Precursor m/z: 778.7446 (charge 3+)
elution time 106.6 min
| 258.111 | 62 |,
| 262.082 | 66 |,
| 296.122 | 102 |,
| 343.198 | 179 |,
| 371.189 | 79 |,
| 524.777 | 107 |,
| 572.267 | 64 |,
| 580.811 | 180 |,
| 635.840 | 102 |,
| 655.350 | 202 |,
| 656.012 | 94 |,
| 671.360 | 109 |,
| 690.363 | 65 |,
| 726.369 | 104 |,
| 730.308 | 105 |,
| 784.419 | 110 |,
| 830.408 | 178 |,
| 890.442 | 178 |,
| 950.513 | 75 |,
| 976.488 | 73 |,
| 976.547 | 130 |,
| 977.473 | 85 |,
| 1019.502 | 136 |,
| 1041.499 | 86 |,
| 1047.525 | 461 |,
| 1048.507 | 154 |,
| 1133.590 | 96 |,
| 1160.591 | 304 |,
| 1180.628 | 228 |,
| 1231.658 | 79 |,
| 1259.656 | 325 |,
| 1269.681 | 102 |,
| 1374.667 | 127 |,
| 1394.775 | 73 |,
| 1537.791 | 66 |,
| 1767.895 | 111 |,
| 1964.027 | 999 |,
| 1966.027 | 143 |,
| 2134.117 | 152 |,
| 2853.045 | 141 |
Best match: AEGIPVEM(ox)VVIGDDSAFTVLKK
Match confidence: tentative
Other contenders: nothing close
Peak annotations:
mz,ion
1964.027,y18
1180.628,y11
2134.117,y20
1767.895,y16
371.189,b4
572.267,int. PVEM(ox)V
258.111,b3

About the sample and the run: Taxon: Homo sapiens. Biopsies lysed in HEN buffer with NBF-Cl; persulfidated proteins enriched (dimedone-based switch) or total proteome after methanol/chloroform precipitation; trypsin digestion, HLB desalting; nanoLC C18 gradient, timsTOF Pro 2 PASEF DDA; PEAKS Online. Sample details: material: esophageal biopsy. The protease here was trypsin. Run on timsTOF Pro 2.